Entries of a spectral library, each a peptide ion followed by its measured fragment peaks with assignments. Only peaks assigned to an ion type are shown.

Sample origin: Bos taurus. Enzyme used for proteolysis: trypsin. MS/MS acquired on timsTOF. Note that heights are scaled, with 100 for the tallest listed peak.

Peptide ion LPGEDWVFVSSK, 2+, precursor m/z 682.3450
[321.179,4] y3
[420.244,8] y4
[549.302,4] y5-H2O
[567.313,10] y5
[666.379,10] y6
[673.353,3] parent-H2O 2+
[684.301,5] internal PGEDWV
[797.383,3] b7
[852.455,11] y7
[967.471,5] y8
[1043.522,8] b9
[1153.549,10] y10
[1250.598,100] y11
[1363.691,56] parent
Assignment confidence: 99%